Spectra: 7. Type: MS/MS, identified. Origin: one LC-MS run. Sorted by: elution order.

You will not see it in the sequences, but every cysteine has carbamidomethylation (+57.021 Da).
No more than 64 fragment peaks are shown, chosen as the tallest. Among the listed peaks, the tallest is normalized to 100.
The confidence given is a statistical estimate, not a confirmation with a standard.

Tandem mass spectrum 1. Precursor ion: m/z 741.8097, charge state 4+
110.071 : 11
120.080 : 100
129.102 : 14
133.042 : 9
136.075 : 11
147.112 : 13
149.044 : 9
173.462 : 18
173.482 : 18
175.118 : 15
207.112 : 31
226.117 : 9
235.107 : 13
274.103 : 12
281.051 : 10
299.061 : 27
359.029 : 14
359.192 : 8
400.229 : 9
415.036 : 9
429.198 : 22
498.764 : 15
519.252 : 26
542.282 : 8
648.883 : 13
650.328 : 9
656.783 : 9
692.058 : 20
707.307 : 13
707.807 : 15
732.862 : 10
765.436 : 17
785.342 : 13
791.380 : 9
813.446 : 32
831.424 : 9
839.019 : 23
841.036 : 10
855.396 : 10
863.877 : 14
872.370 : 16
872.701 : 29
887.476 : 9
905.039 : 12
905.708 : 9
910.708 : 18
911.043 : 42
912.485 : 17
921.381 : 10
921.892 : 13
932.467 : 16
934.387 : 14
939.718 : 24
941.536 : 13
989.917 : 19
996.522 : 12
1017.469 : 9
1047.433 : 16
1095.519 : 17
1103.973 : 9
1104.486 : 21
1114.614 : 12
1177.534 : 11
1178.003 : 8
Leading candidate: FSDTCFLDHDNQATCDACRPGYTGR, 99%
Annotated peaks:
110.071 : 11 immonium H
120.080 : 100 immonium F
129.102 : 14 unassigned
133.042 : 9 immonium C(cam)
136.075 : 11 immonium Y
147.112 : 13 unassigned
149.044 : 9 unassigned
173.462 : 18 unassigned
173.482 : 18 unassigned
175.118 : 15 y1
207.112 : 31 a2
226.117 : 9 unassigned
235.107 : 13 b2
274.103 : 12 unassigned
281.051 : 10 unassigned
299.061 : 27 unassigned
359.029 : 14 unassigned
359.192 : 8 unassigned
400.229 : 9 unassigned
415.036 : 9 unassigned
429.198 : 22 unassigned
498.764 : 15 unassigned
519.252 : 26 y9(2+)
542.282 : 8 unassigned
648.883 : 13 unassigned
650.328 : 9 y6
656.783 : 9 y11(2+)
692.058 : 20 unassigned
707.307 : 13 y12(2+)
707.807 : 15 y12(2+) isotope
732.862 : 10 unassigned
765.436 : 17 unassigned
785.342 : 13 y20(3+)
791.380 : 9 unassigned
813.446 : 32 unassigned
831.424 : 9 unassigned
839.019 : 23 unassigned
841.036 : 10 unassigned
855.396 : 10 unassigned
863.877 : 14 y15(2+)
872.370 : 16 y22(3+)
872.701 : 29 y22(3+) isotope
887.476 : 9 unassigned
905.039 : 12 unassigned
905.708 : 9 unassigned
910.708 : 18 y23(3+)
911.043 : 42 y23(3+) isotope
912.485 : 17 unassigned
921.381 : 10 y16(2+)
921.892 : 13 unassigned
932.467 : 16 unassigned
934.387 : 14 unassigned
939.718 : 24 y24(3+)
941.536 : 13 unassigned
989.917 : 19 y17(2+)
996.522 : 12 unassigned
1017.469 : 9 unassigned
1047.433 : 16 y18(2+)
1095.519 : 17 unassigned
1103.973 : 9 y19(2+)
1104.486 : 21 unassigned
1114.614 : 12 unassigned
1177.534 : 11 unassigned
1178.003 : 8 unassigned

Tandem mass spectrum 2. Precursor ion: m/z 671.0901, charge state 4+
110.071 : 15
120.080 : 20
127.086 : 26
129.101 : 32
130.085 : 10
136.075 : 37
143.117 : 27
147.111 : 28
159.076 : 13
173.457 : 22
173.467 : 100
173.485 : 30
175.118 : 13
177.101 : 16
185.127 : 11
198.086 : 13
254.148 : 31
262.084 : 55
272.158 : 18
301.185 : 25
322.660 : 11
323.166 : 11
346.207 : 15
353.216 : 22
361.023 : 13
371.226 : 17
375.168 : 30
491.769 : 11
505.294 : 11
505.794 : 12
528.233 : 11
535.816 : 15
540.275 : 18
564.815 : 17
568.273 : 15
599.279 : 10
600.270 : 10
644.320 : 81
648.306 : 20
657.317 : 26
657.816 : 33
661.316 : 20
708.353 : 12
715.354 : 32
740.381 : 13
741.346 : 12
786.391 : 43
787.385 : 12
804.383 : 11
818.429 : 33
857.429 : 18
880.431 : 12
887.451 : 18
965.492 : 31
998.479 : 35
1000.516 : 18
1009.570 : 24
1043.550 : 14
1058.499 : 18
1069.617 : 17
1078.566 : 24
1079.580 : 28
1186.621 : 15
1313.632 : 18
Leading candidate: LASVPSGGAVAASSAAAPSAGGSAAAPAAEEK, 90%
Annotated peaks:
110.071 : 15 unassigned
120.080 : 20 unassigned
127.086 : 26 unassigned
129.101 : 32 y1-H2O
130.085 : 10 y1-NH3
136.075 : 37 unassigned
143.117 : 27 unassigned
147.111 : 28 y1
159.076 : 13 unassigned
173.457 : 22 unassigned
173.467 : 100 unassigned
173.485 : 30 unassigned
175.118 : 13 unassigned
177.101 : 16 unassigned
185.127 : 11 b2
198.086 : 13 unassigned
254.148 : 31 b3-H2O
262.084 : 55 unassigned
272.158 : 18 b3
301.185 : 25 unassigned
322.660 : 11 y6(2+)
323.166 : 11 unassigned
346.207 : 15 unassigned
353.216 : 22 b4-H2O
361.023 : 13 unassigned
371.226 : 17 b4
375.168 : 30 unassigned
491.769 : 11 unassigned
505.294 : 11 unassigned
505.794 : 12 unassigned
528.233 : 11 unassigned
535.816 : 15 unassigned
540.275 : 18 unassigned
564.815 : 17 unassigned
568.273 : 15 unassigned
599.279 : 10 unassigned
600.270 : 10 y14-NH3(2+)
644.320 : 81 y6
648.306 : 20 y15-H2O(2+)
657.317 : 26 y15(2+)
657.816 : 33 y15(2+) isotope
661.316 : 20 unassigned
708.353 : 12 unassigned
715.354 : 32 y7
740.381 : 13 b9
741.346 : 12 unassigned
786.391 : 43 y8
787.385 : 12 unassigned
804.383 : 11 unassigned
818.429 : 33 unassigned
857.429 : 18 y9
880.431 : 12 unassigned
887.451 : 18 unassigned
965.492 : 31 unassigned
998.479 : 35 y24-NH3(2+)
1000.516 : 18 unassigned
1009.570 : 24 unassigned
1043.550 : 14 unassigned
1058.499 : 18 y12
1069.617 : 17 unassigned
1078.566 : 24 unassigned
1079.580 : 28 unassigned
1186.621 : 15 unassigned
1313.632 : 18 y15

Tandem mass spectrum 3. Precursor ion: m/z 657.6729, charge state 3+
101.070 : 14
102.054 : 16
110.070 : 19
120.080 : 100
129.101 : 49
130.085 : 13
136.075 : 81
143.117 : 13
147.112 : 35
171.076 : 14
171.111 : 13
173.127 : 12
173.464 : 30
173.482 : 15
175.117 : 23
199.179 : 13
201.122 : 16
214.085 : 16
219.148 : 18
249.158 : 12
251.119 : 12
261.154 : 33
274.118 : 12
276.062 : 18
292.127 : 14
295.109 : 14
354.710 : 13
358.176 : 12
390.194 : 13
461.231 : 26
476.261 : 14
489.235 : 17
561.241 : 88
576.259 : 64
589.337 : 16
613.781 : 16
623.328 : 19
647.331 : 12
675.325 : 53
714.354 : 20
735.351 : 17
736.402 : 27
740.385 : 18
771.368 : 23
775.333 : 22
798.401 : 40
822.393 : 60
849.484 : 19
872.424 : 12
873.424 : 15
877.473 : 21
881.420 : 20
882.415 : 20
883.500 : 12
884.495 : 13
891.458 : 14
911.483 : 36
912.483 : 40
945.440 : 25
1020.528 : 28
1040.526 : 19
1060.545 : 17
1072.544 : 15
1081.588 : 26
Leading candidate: IPHQLFINGEFVDAEGGK, 99%
Annotated peaks:
101.070 : 14 immonium Q
102.054 : 16 immonium E
110.070 : 19 immonium H
120.080 : 100 immonium F
129.101 : 49 y1-H2O
130.085 : 13 y1-NH3
136.075 : 81 unassigned
143.117 : 13 unassigned
147.112 : 35 y1
171.076 : 14 unassigned
171.111 : 13 unassigned
173.127 : 12 unassigned
173.464 : 30 unassigned
173.482 : 15 unassigned
175.117 : 23 unassigned
199.179 : 13 unassigned
201.122 : 16 unassigned
214.085 : 16 unassigned
219.148 : 18 unassigned
249.158 : 12 unassigned
251.119 : 12 unassigned
261.154 : 33 y3
274.118 : 12 unassigned
276.062 : 18 unassigned
292.127 : 14 unassigned
295.109 : 14 unassigned
354.710 : 13 unassigned
358.176 : 12 unassigned
390.194 : 13 y4
461.231 : 26 y5
476.261 : 14 b4
489.235 : 17 unassigned
561.241 : 88 unassigned
576.259 : 64 y6
589.337 : 16 b5
613.781 : 16 unassigned
623.328 : 19 PHQLF internal
647.331 : 12 unassigned
675.325 : 53 y7
714.354 : 20 unassigned
735.351 : 17 unassigned
736.402 : 27 b6
740.385 : 18 unassigned
771.368 : 23 unassigned
775.333 : 22 unassigned
798.401 : 40 unassigned
822.393 : 60 y8
849.484 : 19 b7
872.424 : 12 y16-NH3(2+)
873.424 : 15 unassigned
877.473 : 21 unassigned
881.420 : 20 unassigned
882.415 : 20 unassigned
883.500 : 12 unassigned
884.495 : 13 unassigned
891.458 : 14 unassigned
911.483 : 36 unassigned
912.483 : 40 unassigned
945.440 : 25 unassigned
1020.528 : 28 unassigned
1040.526 : 19 unassigned
1060.545 : 17 unassigned
1072.544 : 15 unassigned
1081.588 : 26 unassigned

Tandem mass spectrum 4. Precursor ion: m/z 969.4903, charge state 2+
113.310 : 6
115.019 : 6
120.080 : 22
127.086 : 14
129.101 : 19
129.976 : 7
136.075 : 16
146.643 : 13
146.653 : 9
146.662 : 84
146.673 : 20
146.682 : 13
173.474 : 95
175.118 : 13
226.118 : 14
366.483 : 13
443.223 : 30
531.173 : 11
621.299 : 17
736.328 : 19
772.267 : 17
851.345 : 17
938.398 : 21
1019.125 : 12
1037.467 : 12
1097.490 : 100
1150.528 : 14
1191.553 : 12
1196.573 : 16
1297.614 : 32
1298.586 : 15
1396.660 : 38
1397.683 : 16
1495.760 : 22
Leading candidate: AVSNAVVTVPAYFNDSQR, 90%
Annotated peaks:
113.310 : 6 unassigned
115.019 : 6 unassigned
120.080 : 22 immonium F
127.086 : 14 unassigned
129.101 : 19 unassigned
129.976 : 7 unassigned
136.075 : 16 immonium Y
146.643 : 13 unassigned
146.653 : 9 unassigned
146.662 : 84 unassigned
146.673 : 20 unassigned
146.682 : 13 unassigned
173.474 : 95 unassigned
175.118 : 13 y1
226.118 : 14 unassigned
366.483 : 13 unassigned
443.223 : 30 b5
531.173 : 11 unassigned
621.299 : 17 unassigned
736.328 : 19 unassigned
772.267 : 17 unassigned
851.345 : 17 unassigned
938.398 : 21 unassigned
1019.125 : 12 unassigned
1037.467 : 12 unassigned
1097.490 : 100 y9
1150.528 : 14 unassigned
1191.553 : 12 unassigned
1196.573 : 16 y10
1297.614 : 32 y11
1298.586 : 15 unassigned
1396.660 : 38 y12
1397.683 : 16 unassigned
1495.760 : 22 y13

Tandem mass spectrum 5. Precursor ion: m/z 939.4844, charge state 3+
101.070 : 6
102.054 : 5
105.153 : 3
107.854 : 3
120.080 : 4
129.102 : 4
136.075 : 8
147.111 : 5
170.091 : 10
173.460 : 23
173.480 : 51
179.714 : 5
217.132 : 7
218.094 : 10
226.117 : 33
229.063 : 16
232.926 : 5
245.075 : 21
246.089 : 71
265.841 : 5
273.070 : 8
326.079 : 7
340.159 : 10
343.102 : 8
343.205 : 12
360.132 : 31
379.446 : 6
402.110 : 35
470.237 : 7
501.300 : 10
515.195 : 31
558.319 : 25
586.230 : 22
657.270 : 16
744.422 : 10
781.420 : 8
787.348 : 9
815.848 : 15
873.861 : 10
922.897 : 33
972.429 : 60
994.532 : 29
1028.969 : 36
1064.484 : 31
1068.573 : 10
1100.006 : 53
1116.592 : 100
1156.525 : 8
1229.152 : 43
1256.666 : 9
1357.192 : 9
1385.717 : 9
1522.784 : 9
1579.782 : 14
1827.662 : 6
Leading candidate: NMNPQPFPVVLGHEGAGVVESVGPGVTK, 90%
Annotated peaks:
101.070 : 6 immonium Q
102.054 : 5 immonium E
105.153 : 3 unassigned
107.854 : 3 unassigned
120.080 : 4 immonium F
129.102 : 4 y1-H2O
136.075 : 8 unassigned
147.111 : 5 y1
170.091 : 10 unassigned
173.460 : 23 unassigned
173.480 : 51 unassigned
179.714 : 5 unassigned
217.132 : 7 unassigned
218.094 : 10 a2
226.117 : 33 unassigned
229.063 : 16 b2-NH3
232.926 : 5 unassigned
245.075 : 21 unassigned
246.089 : 71 b2
265.841 : 5 unassigned
273.070 : 8 unassigned
326.079 : 7 unassigned
340.159 : 10 NPQ internal
343.102 : 8 b3-NH3
343.205 : 12 unassigned
360.132 : 31 b3
379.446 : 6 unassigned
402.110 : 35 unassigned
470.237 : 7 PQPF internal
501.300 : 10 y5
515.195 : 31 unassigned
558.319 : 25 y6
586.230 : 22 unassigned
657.270 : 16 unassigned
744.422 : 10 y8
781.420 : 8 unassigned
787.348 : 9 unassigned
815.848 : 15 unassigned
873.861 : 10 unassigned
922.897 : 33 unassigned
972.429 : 60 unassigned
994.532 : 29 y21(2+)
1028.969 : 36 unassigned
1064.484 : 31 unassigned
1068.573 : 10 unassigned
1100.006 : 53 unassigned
1116.592 : 100 y23(2+)
1156.525 : 8 unassigned
1229.152 : 43 y25(2+)
1256.666 : 9 y14
1357.192 : 9 unassigned
1385.717 : 9 y15
1522.784 : 9 y16
1579.782 : 14 y17
1827.662 : 6 unassigned

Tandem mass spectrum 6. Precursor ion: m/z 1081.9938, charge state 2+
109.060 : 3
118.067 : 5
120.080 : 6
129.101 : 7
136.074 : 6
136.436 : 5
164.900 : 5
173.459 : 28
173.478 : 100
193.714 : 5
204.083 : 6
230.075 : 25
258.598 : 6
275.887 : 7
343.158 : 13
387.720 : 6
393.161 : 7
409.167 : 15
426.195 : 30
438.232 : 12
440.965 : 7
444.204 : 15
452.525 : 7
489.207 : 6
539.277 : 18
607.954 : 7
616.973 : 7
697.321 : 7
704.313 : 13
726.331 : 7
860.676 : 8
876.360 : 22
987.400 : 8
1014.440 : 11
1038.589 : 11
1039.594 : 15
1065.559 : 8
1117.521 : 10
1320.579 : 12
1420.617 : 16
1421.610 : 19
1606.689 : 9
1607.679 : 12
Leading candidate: DNLTLWTSDIQGDGEEQNK, 90%
Annotated peaks:
109.060 : 3 unassigned
118.067 : 5 unassigned
120.080 : 6 unassigned
129.101 : 7 y1-H2O
136.074 : 6 unassigned
136.436 : 5 unassigned
164.900 : 5 unassigned
173.459 : 28 unassigned
173.478 : 100 unassigned
193.714 : 5 unassigned
204.083 : 6 unassigned
230.075 : 25 b2
258.598 : 6 unassigned
275.887 : 7 unassigned
343.158 : 13 b3
387.720 : 6 unassigned
393.161 : 7 unassigned
409.167 : 15 unassigned
426.195 : 30 b4-H2O
438.232 : 12 unassigned
440.965 : 7 unassigned
444.204 : 15 b4
452.525 : 7 unassigned
489.207 : 6 unassigned
539.277 : 18 b5-H2O
607.954 : 7 unassigned
616.973 : 7 unassigned
697.321 : 7 unassigned
704.313 : 13 y6
726.331 : 7 b6-NH3
860.676 : 8 unassigned
876.360 : 22 y8
987.400 : 8 y9-NH3
1014.440 : 11 unassigned
1038.589 : 11 unassigned
1039.594 : 15 unassigned
1065.559 : 8 unassigned
1117.521 : 10 y10
1320.579 : 12 unassigned
1420.617 : 16 y13
1421.610 : 19 y13 isotope
1606.689 : 9 y14
1607.679 : 12 y14 isotope

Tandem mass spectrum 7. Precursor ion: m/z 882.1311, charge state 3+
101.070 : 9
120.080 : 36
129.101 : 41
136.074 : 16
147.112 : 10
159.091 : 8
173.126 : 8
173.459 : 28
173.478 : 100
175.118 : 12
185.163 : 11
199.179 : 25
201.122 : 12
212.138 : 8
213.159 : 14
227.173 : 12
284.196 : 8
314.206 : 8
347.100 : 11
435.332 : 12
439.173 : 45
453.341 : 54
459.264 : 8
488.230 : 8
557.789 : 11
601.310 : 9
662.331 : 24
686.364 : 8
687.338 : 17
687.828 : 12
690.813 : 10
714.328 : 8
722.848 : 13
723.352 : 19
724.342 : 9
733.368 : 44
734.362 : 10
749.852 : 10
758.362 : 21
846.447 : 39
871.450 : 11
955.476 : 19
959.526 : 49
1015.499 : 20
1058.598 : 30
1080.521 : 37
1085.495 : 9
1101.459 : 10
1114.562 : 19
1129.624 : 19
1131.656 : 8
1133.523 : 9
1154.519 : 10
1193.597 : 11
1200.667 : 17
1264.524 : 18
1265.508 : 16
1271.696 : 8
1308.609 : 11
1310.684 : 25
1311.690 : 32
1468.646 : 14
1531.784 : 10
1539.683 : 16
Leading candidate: KGGTVTAANASGVSDGAAAVIIASEDALK, 90%
Annotated peaks:
101.070 : 9 unassigned
120.080 : 36 unassigned
129.101 : 41 y1-H2O
136.074 : 16 unassigned
147.112 : 10 y1
159.091 : 8 unassigned
173.126 : 8 unassigned
173.459 : 28 unassigned
173.478 : 100 unassigned
175.118 : 12 unassigned
185.163 : 11 unassigned
199.179 : 25 unassigned
201.122 : 12 unassigned
212.138 : 8 unassigned
213.159 : 14 unassigned
227.173 : 12 unassigned
284.196 : 8 unassigned
314.206 : 8 y3-NH3
347.100 : 11 unassigned
435.332 : 12 unassigned
439.173 : 45 unassigned
453.341 : 54 unassigned
459.264 : 8 unassigned
488.230 : 8 unassigned
557.789 : 11 b13(2+)
601.310 : 9 b14(2+)
662.331 : 24 y6
686.364 : 8 b8
687.338 : 17 b16(2+)
687.828 : 12 unassigned
690.813 : 10 unassigned
714.328 : 8 b17-NH3(2+)
722.848 : 13 b17(2+)
723.352 : 19 b17(2+) isotope
724.342 : 9 unassigned
733.368 : 44 y7
734.362 : 10 unassigned
749.852 : 10 b18-NH3(2+)
758.362 : 21 b18(2+)
846.447 : 39 y8
871.450 : 11 b10
955.476 : 19 unassigned
959.526 : 49 y9
1015.499 : 20 b12
1058.598 : 30 y10
1080.521 : 37 unassigned
1085.495 : 9 unassigned
1101.459 : 10 unassigned
1114.562 : 19 b13
1129.624 : 19 y11
1131.656 : 8 unassigned
1133.523 : 9 unassigned
1154.519 : 10 unassigned
1193.597 : 11 unassigned
1200.667 : 17 y12
1264.524 : 18 unassigned
1265.508 : 16 unassigned
1271.696 : 8 y13
1308.609 : 11 unassigned
1310.684 : 25 unassigned
1311.690 : 32 y14-NH3
1468.646 : 14 unassigned
1531.784 : 10 unassigned
1539.683 : 16 unassigned

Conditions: In terms of species, the sample is from Labeo rohita. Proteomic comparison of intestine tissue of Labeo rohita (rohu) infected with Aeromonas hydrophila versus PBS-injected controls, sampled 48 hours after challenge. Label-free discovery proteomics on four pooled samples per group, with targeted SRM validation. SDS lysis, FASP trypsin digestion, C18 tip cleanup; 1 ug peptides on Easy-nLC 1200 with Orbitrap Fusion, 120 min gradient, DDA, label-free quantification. Conditions of this sample: material: intestine tissue; treatment: vehicle (PBS injection); time: 48 hours post infection. The protease used was trypsin. Mass spectrometer Orbitrap Fusion, fragmentation HCD.